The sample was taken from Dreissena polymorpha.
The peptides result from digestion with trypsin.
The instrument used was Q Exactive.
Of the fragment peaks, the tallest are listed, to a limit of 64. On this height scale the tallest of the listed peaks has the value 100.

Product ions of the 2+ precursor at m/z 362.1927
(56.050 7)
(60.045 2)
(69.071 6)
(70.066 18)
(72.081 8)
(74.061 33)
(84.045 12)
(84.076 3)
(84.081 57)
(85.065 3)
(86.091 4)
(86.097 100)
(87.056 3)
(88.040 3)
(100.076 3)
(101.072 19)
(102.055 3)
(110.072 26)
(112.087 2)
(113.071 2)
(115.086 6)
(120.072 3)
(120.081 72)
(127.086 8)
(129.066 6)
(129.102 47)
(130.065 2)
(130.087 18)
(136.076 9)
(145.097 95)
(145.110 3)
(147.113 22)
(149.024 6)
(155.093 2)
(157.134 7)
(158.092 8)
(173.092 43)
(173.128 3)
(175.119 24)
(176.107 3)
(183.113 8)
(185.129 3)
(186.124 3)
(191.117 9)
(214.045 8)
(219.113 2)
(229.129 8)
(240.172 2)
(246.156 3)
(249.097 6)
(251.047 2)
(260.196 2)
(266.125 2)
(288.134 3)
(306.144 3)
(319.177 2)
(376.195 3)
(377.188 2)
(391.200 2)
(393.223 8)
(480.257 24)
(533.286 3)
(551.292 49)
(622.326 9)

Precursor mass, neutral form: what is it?
Evaluating 2 × (m/z − 1.00728) gives 722.371 Da.

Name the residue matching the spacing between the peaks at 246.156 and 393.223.
The distance between the peaks is 147.067, which fits the residue mass of phenylalanine (F), 147.068.

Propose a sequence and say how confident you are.
TAASFAR
P(correct): 0.99
Competing matches: -

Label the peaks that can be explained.
y1+	175.119
y2+	246.156
y3+	393.223
y4+	480.257
y5+	551.292
y6+	622.326
b2+	173.092
y1-NH3+	158.092
y2-NH3+	229.129
y3-NH3+	376.195
y5-H2O+	533.286
a1+	74.061
a2+	145.097
int(FA-CO)	191.117
int(FA)	219.113
int(ASF-H2O)	288.134
int(ASF)	306.144
imm S	60.045
imm R-NH3	112.087
imm F	120.081

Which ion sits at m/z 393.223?
Ion y3+ is the peak at m/z 393.223: the last 3 residues (FAR), charge 1+.

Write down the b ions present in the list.
b2.